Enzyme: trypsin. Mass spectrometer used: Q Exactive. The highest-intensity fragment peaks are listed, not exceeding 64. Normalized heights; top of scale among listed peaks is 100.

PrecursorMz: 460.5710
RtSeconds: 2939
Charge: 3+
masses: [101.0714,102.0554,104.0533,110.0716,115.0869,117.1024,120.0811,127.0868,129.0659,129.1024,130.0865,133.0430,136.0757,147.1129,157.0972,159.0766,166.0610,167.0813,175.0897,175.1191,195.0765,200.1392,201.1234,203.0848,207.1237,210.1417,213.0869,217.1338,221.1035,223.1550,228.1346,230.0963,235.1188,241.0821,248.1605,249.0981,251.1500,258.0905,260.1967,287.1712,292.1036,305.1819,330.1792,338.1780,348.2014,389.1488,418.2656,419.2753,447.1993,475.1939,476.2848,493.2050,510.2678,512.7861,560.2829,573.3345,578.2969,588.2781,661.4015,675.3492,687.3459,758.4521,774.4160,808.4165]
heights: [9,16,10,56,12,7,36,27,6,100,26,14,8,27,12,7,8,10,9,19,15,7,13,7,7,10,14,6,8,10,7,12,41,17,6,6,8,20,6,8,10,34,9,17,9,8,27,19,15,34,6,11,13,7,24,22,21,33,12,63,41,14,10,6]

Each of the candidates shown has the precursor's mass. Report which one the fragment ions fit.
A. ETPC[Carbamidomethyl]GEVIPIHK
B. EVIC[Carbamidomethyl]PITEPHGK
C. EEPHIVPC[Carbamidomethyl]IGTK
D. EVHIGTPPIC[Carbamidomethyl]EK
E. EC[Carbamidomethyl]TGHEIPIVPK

Option C. The b and y ions that match come to 1 for A, 1 for B, 10 for C, 1 for D and 1 for E.

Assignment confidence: 99%
Assignments: a1 = 102.0554, H immonium = 110.0716, y1-H2O = 129.1024, y1-NH3 = 130.0865, C(cam) immonium = 133.0430, y1 = 147.1129, GT internal = 159.0766, y4-NH3^2 = 201.1234, PH-CO internal = 207.1237, HI-CO internal = 223.1550, PC[Carbamidomethyl]-CO internal = 230.0963, PH internal = 235.1188, b2-H2O = 241.0821, y2 = 248.1605, HI internal = 251.1500, PC[Carbamidomethyl] internal = 258.0905, y3-H2O = 287.1712, y3 = 305.1819, y6^2 = 338.1780, PHI internal = 348.2014, y4 = 418.2656, b4-H2O = 475.1939, b4 = 493.2050, y9^2 = 512.7861, y5-H2O = 560.2829, y5 = 578.2969, b5-H2O = 588.2781, y6 = 675.3492, b6-H2O = 687.3459, y7 = 774.4160